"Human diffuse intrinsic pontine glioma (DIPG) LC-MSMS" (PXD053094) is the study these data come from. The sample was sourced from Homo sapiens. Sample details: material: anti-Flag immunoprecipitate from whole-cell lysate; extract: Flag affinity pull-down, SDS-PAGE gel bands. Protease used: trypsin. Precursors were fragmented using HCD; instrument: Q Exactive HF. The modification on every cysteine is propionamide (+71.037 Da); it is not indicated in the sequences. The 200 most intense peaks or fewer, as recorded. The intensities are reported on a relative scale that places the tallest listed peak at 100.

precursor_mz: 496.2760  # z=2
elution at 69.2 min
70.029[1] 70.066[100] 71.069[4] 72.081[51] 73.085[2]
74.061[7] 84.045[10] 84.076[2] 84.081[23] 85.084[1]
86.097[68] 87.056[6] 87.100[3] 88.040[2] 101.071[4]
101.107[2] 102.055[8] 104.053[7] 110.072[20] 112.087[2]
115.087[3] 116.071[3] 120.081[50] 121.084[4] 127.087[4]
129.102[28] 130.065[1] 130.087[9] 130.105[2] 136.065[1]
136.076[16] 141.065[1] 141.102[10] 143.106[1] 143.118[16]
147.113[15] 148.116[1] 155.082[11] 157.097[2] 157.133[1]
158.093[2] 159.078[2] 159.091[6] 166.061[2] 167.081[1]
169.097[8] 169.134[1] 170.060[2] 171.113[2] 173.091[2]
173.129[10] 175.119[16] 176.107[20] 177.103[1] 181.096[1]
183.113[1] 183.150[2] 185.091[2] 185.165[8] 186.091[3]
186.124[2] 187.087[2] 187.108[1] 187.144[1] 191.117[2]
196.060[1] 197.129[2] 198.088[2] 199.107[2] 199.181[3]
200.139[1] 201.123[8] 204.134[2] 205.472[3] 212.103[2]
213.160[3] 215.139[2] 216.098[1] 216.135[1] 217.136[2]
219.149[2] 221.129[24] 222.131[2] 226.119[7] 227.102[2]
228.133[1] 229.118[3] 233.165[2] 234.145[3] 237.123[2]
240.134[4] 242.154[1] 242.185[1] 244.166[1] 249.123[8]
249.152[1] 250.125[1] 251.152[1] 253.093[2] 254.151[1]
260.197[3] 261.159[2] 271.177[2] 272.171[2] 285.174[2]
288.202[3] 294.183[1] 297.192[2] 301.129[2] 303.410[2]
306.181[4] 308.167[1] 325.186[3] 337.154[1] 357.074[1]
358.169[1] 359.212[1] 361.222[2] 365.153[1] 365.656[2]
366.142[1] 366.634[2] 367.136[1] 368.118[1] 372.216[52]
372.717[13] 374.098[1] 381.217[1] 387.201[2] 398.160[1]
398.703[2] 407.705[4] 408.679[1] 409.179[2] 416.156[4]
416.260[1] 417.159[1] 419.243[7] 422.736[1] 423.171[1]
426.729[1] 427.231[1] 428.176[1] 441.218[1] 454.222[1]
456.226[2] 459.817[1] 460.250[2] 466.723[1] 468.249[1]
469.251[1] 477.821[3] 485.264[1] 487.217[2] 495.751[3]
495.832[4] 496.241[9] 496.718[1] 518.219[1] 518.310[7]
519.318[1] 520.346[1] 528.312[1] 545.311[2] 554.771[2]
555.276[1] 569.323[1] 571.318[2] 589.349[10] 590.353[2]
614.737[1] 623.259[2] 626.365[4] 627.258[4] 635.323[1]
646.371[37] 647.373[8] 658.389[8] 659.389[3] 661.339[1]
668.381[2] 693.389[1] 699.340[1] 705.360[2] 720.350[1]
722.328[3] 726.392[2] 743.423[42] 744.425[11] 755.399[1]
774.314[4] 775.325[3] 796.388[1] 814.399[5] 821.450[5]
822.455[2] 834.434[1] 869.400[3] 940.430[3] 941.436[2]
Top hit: FTPGAVMLR
P(correct): 99%
Next best: -
Modified residues: none | Molecular formula: C45H74N12O11S | Monoisotopic mass: 990.5321 Da | Precursor error: +5.4 ppm | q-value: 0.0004 | Observed mass: 990.537 Da
What each peak is:
ion	m/z
immonium P	70.066
immonium P+i	71.069
immonium V	72.081
immonium V+i	73.085
immonium T	74.061
immonium L/I	86.097
immonium L/I+i	87.100
immonium M	104.053
immonium R-NH3	112.087
immonium F	120.081
immonium F+i	121.084
PG-CO internal	127.087
AV-CO internal	143.118
PG internal	155.082
y1-NH3	158.093
AV internal	171.113
y1	175.119
TP-H2O internal	181.096
TP internal	199.107
a2	221.129
a2+i	222.131
PGA internal	226.119
GAV internal	228.133
b2	249.123
b2+i	250.125
y2-NH3	271.177
y2	288.202
PGAV internal	325.186
y7^2	372.216
y7^2+i	372.717
y3	419.243
y8^2	422.736
b5-H2O	456.226
y4	518.310
y4+i	519.318
y5	589.349
y5+i	590.353
y6	646.371
y6+i	647.373
y7-NH3	726.392
y7	743.423
y7+i	744.425